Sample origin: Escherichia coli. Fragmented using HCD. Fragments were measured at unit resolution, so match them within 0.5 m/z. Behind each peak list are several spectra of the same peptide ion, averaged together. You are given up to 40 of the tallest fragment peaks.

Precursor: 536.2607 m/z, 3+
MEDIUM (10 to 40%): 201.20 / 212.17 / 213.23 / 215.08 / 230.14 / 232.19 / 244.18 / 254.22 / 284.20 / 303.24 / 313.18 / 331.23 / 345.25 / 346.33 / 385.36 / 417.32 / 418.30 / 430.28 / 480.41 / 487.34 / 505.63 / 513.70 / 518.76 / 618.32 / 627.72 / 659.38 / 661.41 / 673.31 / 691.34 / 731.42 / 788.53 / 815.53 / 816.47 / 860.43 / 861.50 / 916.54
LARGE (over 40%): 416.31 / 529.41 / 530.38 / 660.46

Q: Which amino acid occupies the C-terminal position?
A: Arginine [R].

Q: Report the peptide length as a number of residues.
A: 16 residues long.

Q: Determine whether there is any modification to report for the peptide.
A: No, nothing to report.

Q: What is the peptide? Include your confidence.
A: AGTMSGGEQQMLAIGR
Chance of being right: 99%
Next best: -

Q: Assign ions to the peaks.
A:
529.41: y5
416.31: y4
660.46: y6
345.25: y3
661.41: y6 isotope
417.32: y4 isotope
788.53: y7
487.34: b6-H2O
232.19: y2
673.31: b8-H2O
916.54: y8
212.17: b3-H2O
430.28: b5-H2O
230.14: b3
691.34: b8